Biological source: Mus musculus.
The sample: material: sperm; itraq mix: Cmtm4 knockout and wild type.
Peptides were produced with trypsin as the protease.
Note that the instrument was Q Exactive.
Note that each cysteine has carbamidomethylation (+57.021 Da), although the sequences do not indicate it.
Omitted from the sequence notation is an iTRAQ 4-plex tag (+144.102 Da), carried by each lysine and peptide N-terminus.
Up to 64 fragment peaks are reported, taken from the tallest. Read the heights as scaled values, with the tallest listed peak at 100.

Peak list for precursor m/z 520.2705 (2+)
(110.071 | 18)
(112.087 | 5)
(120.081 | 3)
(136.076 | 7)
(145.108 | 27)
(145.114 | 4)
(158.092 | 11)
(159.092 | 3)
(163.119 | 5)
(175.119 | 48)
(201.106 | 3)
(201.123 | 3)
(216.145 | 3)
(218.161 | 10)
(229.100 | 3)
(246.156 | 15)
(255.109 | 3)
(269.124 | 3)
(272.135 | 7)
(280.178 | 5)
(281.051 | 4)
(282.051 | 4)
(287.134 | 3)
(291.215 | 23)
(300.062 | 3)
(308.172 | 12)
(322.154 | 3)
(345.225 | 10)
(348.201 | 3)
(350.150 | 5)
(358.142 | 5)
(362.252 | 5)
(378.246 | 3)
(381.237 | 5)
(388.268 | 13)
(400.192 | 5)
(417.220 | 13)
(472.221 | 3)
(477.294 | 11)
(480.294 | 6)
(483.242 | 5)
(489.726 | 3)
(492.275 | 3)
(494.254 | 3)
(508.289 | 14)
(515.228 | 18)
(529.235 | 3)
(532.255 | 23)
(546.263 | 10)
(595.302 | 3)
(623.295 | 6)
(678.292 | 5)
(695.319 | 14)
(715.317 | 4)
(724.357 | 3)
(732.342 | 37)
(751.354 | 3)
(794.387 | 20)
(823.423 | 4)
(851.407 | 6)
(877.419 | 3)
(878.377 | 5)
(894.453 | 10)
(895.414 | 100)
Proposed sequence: TVYPMER - 0.90
Calculated monoisotopic mass: 1038.5290 Da
Precursor error: -2.5 ppm
Share of listed intensity explained: 38%
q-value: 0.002
Neutral mass: 1038.526 Da
Residues the ladder does not order: P4-E6
Ion assignments: y1 = 175.12, y4 = 532.26, y5 = 695.32, y6 = 794.39, b1 = 246.16, b2 = 345.23, b3 = 508.29, y1-NH3 = 158.09, y2-NH3 = 287.13, y4-NH3 = 515.23, y5-NH3 = 678.29, a1 = 218.16, a3 = 480.29, PME internal = 358.14, imm. R-NH3 = 112.09, imm. Y = 136.08, tag ion = 145.11